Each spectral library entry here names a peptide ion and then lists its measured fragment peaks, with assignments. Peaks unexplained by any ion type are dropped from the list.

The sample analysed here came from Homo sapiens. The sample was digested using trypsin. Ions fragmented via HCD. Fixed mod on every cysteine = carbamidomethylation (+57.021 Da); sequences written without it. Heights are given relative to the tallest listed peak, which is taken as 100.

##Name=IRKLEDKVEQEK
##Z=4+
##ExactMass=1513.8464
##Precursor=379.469
No.             Product m/z     norm. int. [%]  annotation
1               102.055         39              imm E
2               129.102         100             y1-H2O
3               130.086         32              y1-NH3
4               147.113         32              y1
5               240.098         11              internal EQ-H2O
6               247.183         12              b4-H2O^2
7               253.166         20              b2-NH3
8               258.107         11              internal EQ
9               258.144         29              y2-H2O
10              270.193         11              b2
11              276.154         14              y2
12              285.204         15              internal RK
13              374.966         18              prec-H2O^4
14              375.213         42              prec-NH3^4
15              375.463         27              prec-NH3^4 iso1
16              386.203         15              y3-H2O
17              387.185         23              y3-NH3
18              398.288         44              b3
19              404.215         11              y3
20              438.224         14              y7^2
21              442.274         29              b7^2
22              467.928         31              y11^3
23              491.803         14              b8^2
24              493.744         26              y8-H2O^2
25              502.751         12              y8^2
26              515.245         22              y4-H2O
27              533.257         39              y4
28              556.326         17              b9^2
29              632.320         25              y5
30              755.439         20              b6
P(correct): 0.99

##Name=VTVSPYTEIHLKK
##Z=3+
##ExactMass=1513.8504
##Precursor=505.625
No.             Product m/z     norm. int. [%]  annotation
1               129.102         29              y1-H2O
2               130.086         10              y1-NH3
3               136.075         28              imm Y
4               147.113         16              y1
5               173.128         87              a2
6               183.113         17              b2-H2O
7               187.108         9               internal VS
8               201.123         61              b2
9               233.129         30              internal PY-CO
10              261.123         11              internal PY
11              275.207         24              y2
12              282.181         9               b3-H2O
13              516.295         15              y8^2
14              525.353         16              y4
15              555.819         14              y9-H2O^2
16              564.824         100             y9^2
17              608.339         55              y10^2
18              638.434         9               y5
19              648.873         14              y11-H2O^2
20              767.481         16              y6
21              868.523         51              y7
22              1031.584        40              y8
23              1128.643        31              y9
24              1215.668        24              y10
P(correct): 0.99

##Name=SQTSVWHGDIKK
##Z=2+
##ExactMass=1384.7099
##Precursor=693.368
No.             Product m/z     norm. int. [%]  annotation
1               129.103         57              y1-H2O
2               130.087         15              y1-NH3
3               147.115         27              y1
4               199.073         9               b2-NH3
5               216.100         100             b2
6               275.209         26              y2
7               317.149         25              b3
8               386.171         28              b4-H2O
9               388.295         36              y3
10              423.203         8               internal HGDI
11              485.239         18              b5-H2O
12              496.200         7               internal WHGD
13              535.297         8               y9^2
14              560.344         38              y5
15              585.821         39              y10^2
16              684.366         25              prec-H2O^2
17              697.408         42              y6
18              826.392         17              b7
19              883.491         74              y7
20              982.559         25              y8
21              998.442         43              b9
22              1069.587        57              y9
23              1111.521        25              b10
24              1170.635        71              y10
25              1239.622        22              b11
P(correct): 0.99

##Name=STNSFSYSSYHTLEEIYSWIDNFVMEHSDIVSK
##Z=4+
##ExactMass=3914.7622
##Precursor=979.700
No.             Product m/z     norm. int. [%]  annotation
1               120.081         40              imm F
2               136.076         52              imm Y
3               159.092         79              imm W
4               161.092         49              a2
5               171.076         28              b2-H2O
6               189.087         71              b2
7               202.082         31              internal NS
8               234.145         81              y2
9               274.119         26              internal SW
10              285.121         26              b3-H2O
11              303.129         25              b3
12              333.214         33              y3
13              372.149         46              b4-H2O
14              390.162         44              b4
15              446.296         31              y4
16              648.362         37              y6
17              703.342         27              y12^2
18              760.860         27              y13^2
19              785.414         63              y7
20              817.402         33              y14^2
21              910.433         31              y15^2
22              914.461         44              y8
23              953.953         36              y16^2
24              954.460         50              y16^2 iso1
25              1035.487        45              y17^2
26              1045.499        100             y9
27              1127.200        34              y28^3
28              1144.568        54              y10
29              1405.692        29              y12
30              1520.706        56              y13
31              1633.781        30              y14
P(correct): 0.99